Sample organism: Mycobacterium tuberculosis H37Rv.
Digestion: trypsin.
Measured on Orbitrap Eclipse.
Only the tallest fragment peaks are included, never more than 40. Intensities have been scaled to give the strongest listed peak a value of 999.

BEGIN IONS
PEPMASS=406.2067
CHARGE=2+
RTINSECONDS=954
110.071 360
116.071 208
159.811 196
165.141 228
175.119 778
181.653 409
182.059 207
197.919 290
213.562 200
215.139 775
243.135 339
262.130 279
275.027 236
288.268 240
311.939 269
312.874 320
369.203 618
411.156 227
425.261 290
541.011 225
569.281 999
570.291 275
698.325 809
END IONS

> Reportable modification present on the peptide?
No reportable modification.

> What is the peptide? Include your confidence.
LEAEGHR, 95%

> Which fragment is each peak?
110.071 imm. H | 175.119 y1 | 215.139 a2 | 243.135 b2 | 369.203 y3 | 569.281 y5 | 698.325 y6

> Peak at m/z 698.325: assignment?
The ion y6 gives the peak at m/z 698.325; it corresponds to the last 6 residues (EAEGHR), charge 1+.

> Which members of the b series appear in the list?
b2.

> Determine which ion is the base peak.
That peak, m/z 569.281, is y5: the last 5 residues (AEGHR), charge 1+.

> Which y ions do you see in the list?
y1, y3, y5 and y6.